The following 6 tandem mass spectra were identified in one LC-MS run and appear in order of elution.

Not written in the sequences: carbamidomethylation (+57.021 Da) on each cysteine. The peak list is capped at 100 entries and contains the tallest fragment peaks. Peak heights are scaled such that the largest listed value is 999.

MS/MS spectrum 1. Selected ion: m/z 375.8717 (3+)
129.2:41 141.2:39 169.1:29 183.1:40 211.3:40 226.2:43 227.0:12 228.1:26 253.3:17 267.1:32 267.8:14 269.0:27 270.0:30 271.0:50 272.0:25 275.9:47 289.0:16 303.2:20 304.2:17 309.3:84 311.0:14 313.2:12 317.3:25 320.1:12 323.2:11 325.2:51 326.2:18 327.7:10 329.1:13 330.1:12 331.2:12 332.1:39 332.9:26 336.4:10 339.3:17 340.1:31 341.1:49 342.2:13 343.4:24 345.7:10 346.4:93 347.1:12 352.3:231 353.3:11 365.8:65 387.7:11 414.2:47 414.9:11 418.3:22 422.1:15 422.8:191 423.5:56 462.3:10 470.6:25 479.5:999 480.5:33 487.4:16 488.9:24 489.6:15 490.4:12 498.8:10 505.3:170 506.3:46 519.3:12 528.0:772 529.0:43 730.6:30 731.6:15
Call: APLNPKSNRE - 99%
Marked peaks:
| m/z | ion |
|---|---|
| 169.1 | b2 |
| 317.3 | y5^2+ |
| 352.3 | y9^3+ |
| 365.8 | y6^2+ |
| 418.3 | y3 |
| 422.8 | y7^2+ |
| 479.5 | y8^2+ |
| 505.3 | y4 |
| 506.3 | y4 isotope |
| 528.0 | y9^2+ |

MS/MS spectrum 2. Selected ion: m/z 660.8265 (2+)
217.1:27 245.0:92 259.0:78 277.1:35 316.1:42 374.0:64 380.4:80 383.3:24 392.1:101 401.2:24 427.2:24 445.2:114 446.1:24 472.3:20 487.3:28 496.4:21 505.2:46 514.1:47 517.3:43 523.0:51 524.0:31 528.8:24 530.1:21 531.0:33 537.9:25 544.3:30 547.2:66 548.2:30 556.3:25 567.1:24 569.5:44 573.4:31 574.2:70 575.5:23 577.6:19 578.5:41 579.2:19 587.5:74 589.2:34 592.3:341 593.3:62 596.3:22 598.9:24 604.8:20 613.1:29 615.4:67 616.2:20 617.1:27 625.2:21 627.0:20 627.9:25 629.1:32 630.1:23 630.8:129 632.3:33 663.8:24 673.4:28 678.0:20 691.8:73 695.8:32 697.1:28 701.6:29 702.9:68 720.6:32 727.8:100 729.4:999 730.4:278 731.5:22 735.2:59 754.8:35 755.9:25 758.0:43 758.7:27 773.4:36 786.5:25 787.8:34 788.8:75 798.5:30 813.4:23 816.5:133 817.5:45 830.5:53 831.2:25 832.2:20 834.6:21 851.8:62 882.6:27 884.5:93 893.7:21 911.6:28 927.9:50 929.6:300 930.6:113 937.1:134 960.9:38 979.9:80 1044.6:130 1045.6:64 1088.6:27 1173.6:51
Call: MTQRLVSLDEE - 99%
Marked peaks:
| m/z | ion |
|---|---|
| 277.1 | y2 |
| 392.1 | y3 |
| 487.3 | y4-H2O |
| 505.2 | y4 |
| 517.3 | b4 |
| 574.2 | y5-H2O |
| 592.3 | y5 |
| 593.3 | y5 isotope |
| 673.4 | y6-H2O |
| 729.4 | b6 |
| 730.4 | b6 isotope |
| 786.5 | y7-H2O |
| 798.5 | b7-H2O |
| 816.5 | b7 |
| 817.5 | b7 isotope |
| 911.6 | b8-H2O |
| 929.6 | b8 |
| 930.6 | b8 isotope |
| 1044.6 | b9 |
| 1045.6 | b9 isotope |
| 1088.6 | y9 |
| 1173.6 | b10 |

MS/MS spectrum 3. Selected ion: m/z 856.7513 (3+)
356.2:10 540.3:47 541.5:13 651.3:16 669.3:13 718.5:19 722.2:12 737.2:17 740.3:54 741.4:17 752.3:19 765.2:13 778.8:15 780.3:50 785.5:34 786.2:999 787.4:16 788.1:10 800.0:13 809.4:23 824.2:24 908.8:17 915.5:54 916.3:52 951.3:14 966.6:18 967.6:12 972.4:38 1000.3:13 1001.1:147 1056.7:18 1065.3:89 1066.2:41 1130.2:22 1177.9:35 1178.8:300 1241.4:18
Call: VNPEEGLNCGGAYLKLLAEPTHGE - 90%
Marked peaks:
| m/z | ion |
|---|---|
| 540.3 | y5 |
| 541.5 | y5 isotope |
| 740.3 | y7 |
| 741.4 | y7 isotope |
| 786.2 | y22^3+ |
| 972.4 | y18^2+ |
| 1065.3 | y20^2+ |
| 1177.9 | y22^2+ |

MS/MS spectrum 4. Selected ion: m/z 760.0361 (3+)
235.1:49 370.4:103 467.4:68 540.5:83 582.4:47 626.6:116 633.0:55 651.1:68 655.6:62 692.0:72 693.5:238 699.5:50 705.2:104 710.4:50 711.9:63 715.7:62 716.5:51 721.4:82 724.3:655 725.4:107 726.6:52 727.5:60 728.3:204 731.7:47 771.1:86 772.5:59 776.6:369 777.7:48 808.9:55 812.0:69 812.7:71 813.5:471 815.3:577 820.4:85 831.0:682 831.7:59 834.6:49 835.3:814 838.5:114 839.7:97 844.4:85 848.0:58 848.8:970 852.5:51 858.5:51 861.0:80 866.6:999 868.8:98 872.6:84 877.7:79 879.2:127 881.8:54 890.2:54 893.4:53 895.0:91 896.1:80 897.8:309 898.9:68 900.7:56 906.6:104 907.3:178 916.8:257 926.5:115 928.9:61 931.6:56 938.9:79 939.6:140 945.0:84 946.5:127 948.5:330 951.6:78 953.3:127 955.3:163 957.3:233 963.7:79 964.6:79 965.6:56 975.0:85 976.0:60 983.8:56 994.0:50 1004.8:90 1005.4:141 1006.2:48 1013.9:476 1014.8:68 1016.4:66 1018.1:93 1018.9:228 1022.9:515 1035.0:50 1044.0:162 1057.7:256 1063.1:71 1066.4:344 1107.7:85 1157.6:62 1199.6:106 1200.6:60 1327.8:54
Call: AKAVPEELLQTDMNTGLTMSE - 99%
Marked peaks:
| m/z | ion |
|---|---|
| 235.1 | y2 |
| 370.4 | b4 |
| 540.5 | b10^2+ |
| 771.1 | b14^2+ |
| 820.4 | b8-H2O |
| 838.5 | b8 |
| 852.5 | y8 |
| 906.6 | b17^2+ |
| 951.6 | b9 |
| 957.3 | b18^2+ |
| 1022.9 | b19^2+ |
| 1066.4 | b20^2+ |
| 1199.6 | y11 |
| 1200.6 | y11 isotope |

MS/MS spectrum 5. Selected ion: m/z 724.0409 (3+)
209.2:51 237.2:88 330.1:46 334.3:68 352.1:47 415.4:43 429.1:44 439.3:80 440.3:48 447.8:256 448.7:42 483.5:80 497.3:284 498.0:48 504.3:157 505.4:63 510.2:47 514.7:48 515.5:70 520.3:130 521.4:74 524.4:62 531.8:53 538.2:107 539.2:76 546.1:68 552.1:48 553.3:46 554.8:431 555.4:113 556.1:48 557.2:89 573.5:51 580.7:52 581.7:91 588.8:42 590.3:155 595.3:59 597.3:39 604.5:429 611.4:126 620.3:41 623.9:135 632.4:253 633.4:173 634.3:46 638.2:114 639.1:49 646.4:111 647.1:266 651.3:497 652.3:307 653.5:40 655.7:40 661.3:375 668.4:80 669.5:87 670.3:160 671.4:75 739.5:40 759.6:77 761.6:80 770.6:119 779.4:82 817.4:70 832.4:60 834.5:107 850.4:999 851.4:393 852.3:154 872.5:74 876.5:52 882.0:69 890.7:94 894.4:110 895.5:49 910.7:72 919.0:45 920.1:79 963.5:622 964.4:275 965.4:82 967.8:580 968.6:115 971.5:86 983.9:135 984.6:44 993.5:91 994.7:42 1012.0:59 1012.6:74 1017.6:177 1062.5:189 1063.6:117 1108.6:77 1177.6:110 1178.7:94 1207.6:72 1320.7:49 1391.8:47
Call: HVDSVLKDVDVIMSKLGEGE - 99%
Marked peaks:
| m/z | ion |
|---|---|
| 209.2 | a2 |
| 237.2 | b2 |
| 352.1 | b3 |
| 439.3 | b4 |
| 447.8 | b8^2+ |
| 497.3 | b9^2+ |
| 504.3 | y5 |
| 505.4 | y5 isotope |
| 520.3 | b5-H2O |
| 531.8 | y10^2+ |
| 538.2 | b5 |
| 554.8 | b10^2+ |
| 604.5 | b11^2+ |
| 632.4 | y6 |
| 651.3 | b6 |
| 661.3 | b12^2+ |
| 779.4 | b7 |
| 832.4 | y8-H2O |
| 850.4 | y8 |
| 851.4 | y8 isotope |
| 876.5 | b8-H2O |
| 890.7 | b16^2+ |
| 894.4 | b8 |
| 895.5 | b8 isotope |
| 919.0 | b17^2+ |
| 963.5 | y9 |
| 964.4 | y9 isotope |
| 967.8 | y18^2+ |
| 983.9 | b18^2+ |
| 993.5 | b9 |
| 1012.0 | b19^2+ |
| 1062.5 | y10 |
| 1063.6 | y10 isotope |
| 1108.6 | b10 |
| 1177.6 | y11 |
| 1178.7 | y11 isotope |
| 1207.6 | b11 |
| 1320.7 | b12 |
| 1391.8 | y13 |

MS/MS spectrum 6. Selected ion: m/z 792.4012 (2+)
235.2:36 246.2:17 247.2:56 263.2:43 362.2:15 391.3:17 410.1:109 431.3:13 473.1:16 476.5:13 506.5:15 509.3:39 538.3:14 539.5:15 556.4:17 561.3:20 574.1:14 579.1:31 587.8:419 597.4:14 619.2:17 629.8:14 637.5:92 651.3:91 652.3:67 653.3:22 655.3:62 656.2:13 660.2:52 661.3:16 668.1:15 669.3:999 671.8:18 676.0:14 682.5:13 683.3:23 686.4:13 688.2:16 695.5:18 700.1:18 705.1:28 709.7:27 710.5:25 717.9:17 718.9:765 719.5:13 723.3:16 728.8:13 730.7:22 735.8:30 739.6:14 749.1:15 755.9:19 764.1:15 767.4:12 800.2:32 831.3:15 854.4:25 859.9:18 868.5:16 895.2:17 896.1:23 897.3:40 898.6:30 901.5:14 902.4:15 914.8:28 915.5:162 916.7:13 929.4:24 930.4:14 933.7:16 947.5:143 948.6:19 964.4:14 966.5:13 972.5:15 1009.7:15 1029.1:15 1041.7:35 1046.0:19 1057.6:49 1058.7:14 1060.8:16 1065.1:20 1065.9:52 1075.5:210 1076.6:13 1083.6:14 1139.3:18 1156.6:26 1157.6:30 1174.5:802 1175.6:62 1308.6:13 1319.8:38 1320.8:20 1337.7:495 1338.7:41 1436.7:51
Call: VGALNTLDYQVYVE - 99%
Marked peaks:
| m/z | ion |
|---|---|
| 247.2 | y2 |
| 410.1 | y3 |
| 509.3 | y4 |
| 637.5 | y5 |
| 651.3 | b7-H2O |
| 669.3 | b7 |
| 800.2 | y6 |
| 915.5 | y7 |
| 929.4 | b9-H2O |
| 947.5 | b9 |
| 948.6 | b9 isotope |
| 1057.6 | b10-H2O |
| 1058.7 | b10-H2O isotope |
| 1075.5 | b10 |
| 1076.6 | b10 isotope |
| 1156.6 | b11-H2O |
| 1157.6 | b11-NH3 |
| 1174.5 | b11 |
| 1175.6 | b11 isotope |
| 1337.7 | b12 |
| 1436.7 | b13 |

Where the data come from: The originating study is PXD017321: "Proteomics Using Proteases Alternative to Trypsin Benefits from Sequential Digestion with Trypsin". The sample material stems from Schizosaccharomyces pombe OY26. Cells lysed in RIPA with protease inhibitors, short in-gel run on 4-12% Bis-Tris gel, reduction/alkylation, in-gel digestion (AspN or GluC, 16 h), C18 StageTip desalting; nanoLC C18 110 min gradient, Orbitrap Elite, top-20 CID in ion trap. Sample details: strain: oy26; material: whole cell lysate; extract: in-gel digest with GluC. The enzyme used for digestion was Glu-C. Instrument = LTQ Orbitrap Elite; fragmentation = CID. MS2 resolution: low (0.5 m/z tolerance).